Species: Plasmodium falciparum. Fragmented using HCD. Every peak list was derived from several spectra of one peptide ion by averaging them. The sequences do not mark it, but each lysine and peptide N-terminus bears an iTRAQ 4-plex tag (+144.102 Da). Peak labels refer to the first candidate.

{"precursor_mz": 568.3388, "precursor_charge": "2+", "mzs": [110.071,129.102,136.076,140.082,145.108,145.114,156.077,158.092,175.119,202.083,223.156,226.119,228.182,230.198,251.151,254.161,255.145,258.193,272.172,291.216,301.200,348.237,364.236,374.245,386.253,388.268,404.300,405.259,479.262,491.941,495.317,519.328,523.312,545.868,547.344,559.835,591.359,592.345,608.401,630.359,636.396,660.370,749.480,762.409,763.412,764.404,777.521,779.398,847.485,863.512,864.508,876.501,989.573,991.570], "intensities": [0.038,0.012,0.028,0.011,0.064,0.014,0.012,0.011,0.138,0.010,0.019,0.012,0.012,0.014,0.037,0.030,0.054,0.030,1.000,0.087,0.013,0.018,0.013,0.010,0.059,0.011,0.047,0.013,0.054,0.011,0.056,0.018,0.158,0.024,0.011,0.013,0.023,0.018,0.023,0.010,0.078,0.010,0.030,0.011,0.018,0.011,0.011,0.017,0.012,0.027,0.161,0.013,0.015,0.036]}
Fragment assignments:
y1 +R: 175.119
y2 +P: 272.172
y7: 863.512
b2 +QI: 386.253
b3 +H: 523.312
b4 +I: 636.396
b5 +I: 749.480
b6 +D: 864.508
y1-NH3: 158.092
y2-H2O: 254.161
y2-NH3: 255.145
b6-NH3: 847.485
a3: 495.317
a4: 608.401
int. IH-CO: 223.156
int. IH: 251.151
int. IHI: 364.236
int. HIID: 479.262
imm(H): 110.071
intact tag: 145.108
Top hit: QIHIIDPR (confidence 0.99)
Share of listed intensity explained: 77%